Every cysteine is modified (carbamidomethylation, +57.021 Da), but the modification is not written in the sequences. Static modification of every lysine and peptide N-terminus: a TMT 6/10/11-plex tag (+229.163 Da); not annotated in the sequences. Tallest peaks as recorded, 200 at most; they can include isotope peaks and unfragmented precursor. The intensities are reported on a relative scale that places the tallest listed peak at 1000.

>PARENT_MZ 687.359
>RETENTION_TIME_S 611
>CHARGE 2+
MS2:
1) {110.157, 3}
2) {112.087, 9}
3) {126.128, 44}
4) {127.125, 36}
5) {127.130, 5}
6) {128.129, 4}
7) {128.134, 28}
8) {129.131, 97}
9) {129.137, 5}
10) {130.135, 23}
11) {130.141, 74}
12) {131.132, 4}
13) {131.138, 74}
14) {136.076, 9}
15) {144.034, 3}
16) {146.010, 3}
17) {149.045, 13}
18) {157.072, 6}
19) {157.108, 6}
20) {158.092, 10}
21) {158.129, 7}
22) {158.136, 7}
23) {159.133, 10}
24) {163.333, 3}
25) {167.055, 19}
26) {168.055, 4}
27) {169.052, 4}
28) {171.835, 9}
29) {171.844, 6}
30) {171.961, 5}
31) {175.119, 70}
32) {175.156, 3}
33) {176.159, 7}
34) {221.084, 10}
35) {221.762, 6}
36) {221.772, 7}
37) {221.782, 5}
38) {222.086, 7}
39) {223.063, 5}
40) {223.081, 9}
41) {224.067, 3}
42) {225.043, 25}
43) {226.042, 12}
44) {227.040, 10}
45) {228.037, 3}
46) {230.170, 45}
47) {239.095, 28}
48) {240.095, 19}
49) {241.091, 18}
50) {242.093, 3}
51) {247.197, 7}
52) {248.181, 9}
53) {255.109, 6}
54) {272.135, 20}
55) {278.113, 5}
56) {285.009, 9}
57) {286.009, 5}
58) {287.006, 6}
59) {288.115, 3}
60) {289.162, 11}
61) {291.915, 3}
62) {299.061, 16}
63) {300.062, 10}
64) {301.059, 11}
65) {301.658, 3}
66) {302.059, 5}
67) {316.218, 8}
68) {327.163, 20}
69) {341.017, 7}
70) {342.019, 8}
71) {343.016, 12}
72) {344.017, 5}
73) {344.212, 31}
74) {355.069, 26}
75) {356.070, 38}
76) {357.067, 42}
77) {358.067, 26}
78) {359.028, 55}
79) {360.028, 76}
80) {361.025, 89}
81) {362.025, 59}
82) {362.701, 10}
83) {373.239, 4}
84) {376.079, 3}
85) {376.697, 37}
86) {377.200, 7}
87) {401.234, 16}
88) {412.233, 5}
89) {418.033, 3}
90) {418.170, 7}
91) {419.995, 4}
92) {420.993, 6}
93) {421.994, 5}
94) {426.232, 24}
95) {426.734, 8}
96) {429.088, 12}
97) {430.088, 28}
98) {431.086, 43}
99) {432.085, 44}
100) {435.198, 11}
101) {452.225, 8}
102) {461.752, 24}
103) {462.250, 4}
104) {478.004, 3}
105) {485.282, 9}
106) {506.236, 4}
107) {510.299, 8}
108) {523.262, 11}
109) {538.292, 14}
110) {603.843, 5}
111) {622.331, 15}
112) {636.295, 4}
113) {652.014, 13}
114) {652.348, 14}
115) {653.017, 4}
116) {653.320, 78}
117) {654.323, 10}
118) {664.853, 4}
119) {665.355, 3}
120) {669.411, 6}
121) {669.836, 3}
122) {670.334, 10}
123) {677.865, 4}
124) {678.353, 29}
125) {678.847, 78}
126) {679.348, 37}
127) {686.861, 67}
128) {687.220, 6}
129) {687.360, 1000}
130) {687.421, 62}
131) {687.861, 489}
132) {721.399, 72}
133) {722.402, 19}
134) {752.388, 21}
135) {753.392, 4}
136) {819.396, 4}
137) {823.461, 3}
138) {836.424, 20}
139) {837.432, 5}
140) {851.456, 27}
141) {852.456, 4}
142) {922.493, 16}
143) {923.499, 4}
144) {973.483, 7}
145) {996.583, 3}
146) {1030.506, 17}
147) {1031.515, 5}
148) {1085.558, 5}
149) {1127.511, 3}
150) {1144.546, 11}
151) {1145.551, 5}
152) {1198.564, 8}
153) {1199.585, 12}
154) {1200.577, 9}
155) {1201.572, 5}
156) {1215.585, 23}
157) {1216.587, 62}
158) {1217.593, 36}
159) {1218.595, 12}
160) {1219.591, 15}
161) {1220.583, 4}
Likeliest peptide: NGHDVVAYNR
Reliability: 0.99
PTMs: only the fixed ones
Chemical formula: C56[13C]4H93N18[15N]O18
Intensity explained: 66%
Bonds covered: 9 of 9
Species: Oceanidesulfovibrio marinus
Stretches of unproven order: none
Fragment ions: y1 = 175.119; y2 = 289.162; y3 = 452.225; y4 = 523.262; y5 = 622.331; y6 = 721.399; y7 = 836.424; y8 = 973.483; y9 = 1030.506; b1 = 344.212; b2 = 401.234; b3 = 538.292; b4 = 653.320; b5 = 752.388; b5^2 = 376.697; b6 = 851.456; b6^2 = 426.232; b7 = 922.493; b7^2 = 461.752; b8 = 1085.558; y1-H2O = 157.108; y1-NH3 = 158.092; y2-NH3 = 272.135; y3-NH3 = 435.198; y4-NH3 = 506.236; y7-NH3 = 819.396; b4-NH3 = 636.295; a1 = 316.218; a2 = 373.239; a3 = 510.299; a6 = 823.461; parent-H2O^2 = 678.353; parent-NH3^2 = 678.847; parent^2 = 687.360; immonium R-NH3 = 112.087; immonium Y = 136.076; tag ion = 230.170; reporter ion = 126.128; reporter ion = 127.125; reporter ion = 127.130; reporter ion = 128.129; reporter ion = 128.134; reporter ion = 129.131; reporter ion = 129.137; reporter ion = 130.135; reporter ion = 130.141; reporter ion = 131.132; reporter ion = 131.138; b5^2 13C = 377.200; b6^2 13C = 426.734; b7^2 13C = 462.250; b4 13C = 654.323; parent-NH3^2 13C = 679.348; parent^2 13C = 687.861; y6 13C = 722.402; b5 13C = 753.392; y7 13C = 837.432; b6 13C = 852.456; b7 13C = 923.499; y9 13C = 1031.515

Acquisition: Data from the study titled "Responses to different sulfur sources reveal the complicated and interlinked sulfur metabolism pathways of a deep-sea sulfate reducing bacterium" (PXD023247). The biological source of the sample is Oceanidesulfovibrio marinus. Sample conditions: run type: fraction series; strain: CS1; material: cells. The protease here was trypsin. Fragmentation by HCD; spectra measured on Q Exactive Plus.